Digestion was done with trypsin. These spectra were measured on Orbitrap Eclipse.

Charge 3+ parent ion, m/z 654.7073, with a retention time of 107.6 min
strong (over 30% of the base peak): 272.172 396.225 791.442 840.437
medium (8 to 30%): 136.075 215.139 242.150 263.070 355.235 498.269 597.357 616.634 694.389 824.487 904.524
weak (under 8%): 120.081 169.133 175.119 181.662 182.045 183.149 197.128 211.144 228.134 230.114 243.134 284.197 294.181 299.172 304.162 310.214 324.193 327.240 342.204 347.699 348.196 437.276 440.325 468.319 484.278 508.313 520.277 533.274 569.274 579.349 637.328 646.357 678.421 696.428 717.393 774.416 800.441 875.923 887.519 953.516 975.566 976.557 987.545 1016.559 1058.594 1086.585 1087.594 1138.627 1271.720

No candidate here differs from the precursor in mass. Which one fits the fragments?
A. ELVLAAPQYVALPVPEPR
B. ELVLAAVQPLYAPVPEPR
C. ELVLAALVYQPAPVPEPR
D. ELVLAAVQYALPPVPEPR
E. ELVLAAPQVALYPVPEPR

The answer is D. b and y ions matched in the spectrum: 9 for A, 12 for B, 9 for C, 18 for D and 9 for E.

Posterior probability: 99%
Fragment matches: y7 at 791.442, y7^2 at 396.225, y2 at 272.172, y6 at 694.389, y4 at 498.269, imm(Y) at 136.075, internal-VLAA at 355.235, b6 at 597.357, internal-AAV at 242.150, y8 at 904.524, a2 at 215.139, b8 at 824.487, b7 at 696.428, b2 at 243.134, b5-18 at 508.313, b9 at 987.545, internal-PPVPE at 520.277, b3 at 342.204, internal-PV at 197.128, b6-18 at 579.349, y9 at 975.566, y10 at 1138.627, b3-18 at 324.193, y6^2 at 347.699, internal-PPV at 294.181, y7-17 at 774.416, b7-18 at 678.421, internal-VQ at 228.134, b4-18 at 437.276, internal-PV-28 at 169.133, y1 at 175.119, b10 at 1058.594, internal-LP at 211.144, internal-LP-28 at 183.149, y5^2 at 299.172, internal-VLA at 284.197